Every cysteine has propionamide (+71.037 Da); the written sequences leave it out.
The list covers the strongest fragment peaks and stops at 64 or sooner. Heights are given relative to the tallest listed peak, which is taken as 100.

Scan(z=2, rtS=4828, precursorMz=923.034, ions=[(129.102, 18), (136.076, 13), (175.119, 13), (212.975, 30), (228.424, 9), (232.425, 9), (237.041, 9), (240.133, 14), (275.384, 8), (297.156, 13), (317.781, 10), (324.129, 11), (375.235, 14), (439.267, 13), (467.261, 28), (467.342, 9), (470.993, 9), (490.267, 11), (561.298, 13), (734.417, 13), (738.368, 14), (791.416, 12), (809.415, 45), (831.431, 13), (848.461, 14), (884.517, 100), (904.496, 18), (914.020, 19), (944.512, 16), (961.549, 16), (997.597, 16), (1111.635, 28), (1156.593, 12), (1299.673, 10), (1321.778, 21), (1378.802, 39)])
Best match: KE[-18.0106]GGLGPLNIPLLADVTR, probability 0.85 / anything else, probability 0.15
Modified residues: dehydration on E2
Calculated monoisotopic mass: 1844.0520 Da
Bonds covered: 11 of 17
Source protein: Peroxiredoxin-2 (PRDX2, Q9BGI3)
Protein positions: 93-110
Neutral mass: 1844.053 Da
Peak labels:
| m/z | ion |
|---|---|
| 175.119 | y1 +R |
| 375.235 | y3 +VT |
| 490.267 | y4 +D |
| 561.298 | y5 +A |
| 884.517 | y8 +PLL |
| 997.597 | y9 +I |
| 1111.635 | y10 +N |
| 1321.778 | y12 +PL |
| 1378.802 | y13 +G |
| 240.133 | b2 +KE[-18.0106] |
| 297.156 | b3 +G |
| 467.261 | b5 +GL |
| 734.417 | b8 +GPL |
| 848.461 | b9 +N |
| 961.549 | b10 +I |
| 831.431 | b9-NH3 |
| 944.512 | b10-NH3 |
| 439.267 | a5 |
| 914.020 | parent-H2O²⁺ |

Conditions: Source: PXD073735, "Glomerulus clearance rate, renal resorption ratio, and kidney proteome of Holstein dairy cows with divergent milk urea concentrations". The sample is from Bos taurus. Sample details: strain: German Holstein; material: kidney cortex and medulla; medium: total mixed ration, 15% crude protein. Proteolysis was carried out with trypsin. Mass spectrometer used: Q Exactive HF.